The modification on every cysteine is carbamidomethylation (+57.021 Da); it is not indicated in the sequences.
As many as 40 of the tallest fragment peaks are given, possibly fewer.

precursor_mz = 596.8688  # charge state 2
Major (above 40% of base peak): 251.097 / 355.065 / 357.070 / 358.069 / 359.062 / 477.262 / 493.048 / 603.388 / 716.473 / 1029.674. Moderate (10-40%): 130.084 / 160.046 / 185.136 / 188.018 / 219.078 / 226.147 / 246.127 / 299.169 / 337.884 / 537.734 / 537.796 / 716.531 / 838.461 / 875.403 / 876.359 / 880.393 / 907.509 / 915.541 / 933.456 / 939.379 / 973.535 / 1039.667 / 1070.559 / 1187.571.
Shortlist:
1. YSLLLPLFVK (0.90)
Calculated mass: 1191.7267 Da
Precursor error: -3.1 ppm
Explained intensity: 30%
Bonds covered: 3 of 9
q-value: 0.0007
Order not shown by the fragments: S2-L4, P6-K10
Fragment matches:
y1-NH3 130.084
b4 477.262
y5 603.388
y6 716.473
y9 1029.674

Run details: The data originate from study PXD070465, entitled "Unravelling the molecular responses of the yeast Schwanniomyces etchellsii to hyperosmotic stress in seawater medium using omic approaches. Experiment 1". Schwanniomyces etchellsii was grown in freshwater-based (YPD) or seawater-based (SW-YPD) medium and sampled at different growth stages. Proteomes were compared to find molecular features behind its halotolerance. Sample details: organism: Schwanniomyces etchellsii; strain: CECT 11406; material: yeast cells. The enzyme used for digestion was trypsin. The instrument was TripleTOF 6600+.